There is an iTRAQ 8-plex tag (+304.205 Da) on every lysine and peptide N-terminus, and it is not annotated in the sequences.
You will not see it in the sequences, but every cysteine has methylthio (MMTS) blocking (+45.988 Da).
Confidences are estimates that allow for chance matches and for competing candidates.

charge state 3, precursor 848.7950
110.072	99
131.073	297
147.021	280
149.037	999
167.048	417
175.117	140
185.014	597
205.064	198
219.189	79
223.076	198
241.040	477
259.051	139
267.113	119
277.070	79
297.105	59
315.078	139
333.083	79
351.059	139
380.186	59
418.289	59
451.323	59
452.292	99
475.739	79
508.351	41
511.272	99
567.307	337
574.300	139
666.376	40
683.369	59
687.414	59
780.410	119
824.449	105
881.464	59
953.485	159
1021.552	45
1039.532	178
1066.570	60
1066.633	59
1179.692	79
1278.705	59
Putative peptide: FDVNTSAVQVLIEHIGNLDR
Est. probability: 99%
Modified residues: only the fixed ones; Calculated mass: 2543.3651 Da; Precursor error: -0.7 ppm; Intensity explained: 23%; Cleavages seen: 11 of 19; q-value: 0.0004; Protein match: Clathrin heavy chain 1 (CLTC, Q00610); Precursor neutral mass: 2543.363 Da
Fragment ions:
567.307 b(2)
1039.532 b(7)
953.485 y(8)
175.117 y(1)
574.300 y(5)
780.410 b(4)
824.449 y(7)
110.072 Imm-H
1066.570 y(9)
881.464 b(5)
1278.705 y(11)
666.376 b(3)

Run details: The sample was sourced from Homo sapiens. Experimental condition: strain: Calu-3; material: cells. Enzymatic digestion was performed using trypsin. The mass spectrometer was TripleTOF 5600.